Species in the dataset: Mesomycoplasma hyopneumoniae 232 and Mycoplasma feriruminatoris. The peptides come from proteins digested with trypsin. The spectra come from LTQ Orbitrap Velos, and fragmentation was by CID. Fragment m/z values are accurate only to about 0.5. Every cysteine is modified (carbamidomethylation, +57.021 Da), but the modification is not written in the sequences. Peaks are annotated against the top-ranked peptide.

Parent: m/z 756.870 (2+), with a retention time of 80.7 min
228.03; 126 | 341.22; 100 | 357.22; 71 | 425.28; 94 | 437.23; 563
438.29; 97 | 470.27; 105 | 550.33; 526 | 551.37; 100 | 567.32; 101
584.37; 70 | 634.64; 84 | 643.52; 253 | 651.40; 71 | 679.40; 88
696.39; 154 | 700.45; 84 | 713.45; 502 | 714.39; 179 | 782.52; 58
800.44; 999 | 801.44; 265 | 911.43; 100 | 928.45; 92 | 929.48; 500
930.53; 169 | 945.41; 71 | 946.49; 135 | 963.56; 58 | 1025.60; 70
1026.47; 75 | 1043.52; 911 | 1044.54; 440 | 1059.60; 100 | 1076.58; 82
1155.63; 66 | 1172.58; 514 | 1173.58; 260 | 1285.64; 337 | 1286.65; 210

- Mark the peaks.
  b2 = 228.03, b3 = 341.22, y3 = 437.23, y3 iso1 = 438.29, b4 = 470.27, y4 = 550.33, y4 iso1 = 551.37, b5-NH3 = 567.32, b5 = 584.37, y10++ = 643.52, b6-NH3 or y5-NH3 = 696.39, y11++ = 700.45, y5 or b6 = 713.45, y6 = 800.44, y6 iso1 = 801.44, y7-H2O = 911.43, y7 = 929.48, y7 iso1 = 930.53, b8-H2O = 945.41, b8-NH3 = 946.49, b8 = 963.56, y8-H2O = 1025.60, y8-NH3 = 1026.47, y8 = 1043.52, y8 iso1 = 1044.54, b9-NH3 = 1059.60, b9 = 1076.58, y9-NH3 = 1155.63, y9 = 1172.58, y9 iso1 = 1173.58, y10 = 1285.64, y10 iso1 = 1286.65

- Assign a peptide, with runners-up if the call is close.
  LNLENESYIFDR
Reliability: very strong

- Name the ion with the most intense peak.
  Assignment for m/z 800.44: y6, i.e. the last 6 residues (SYIFDR), charge 1+.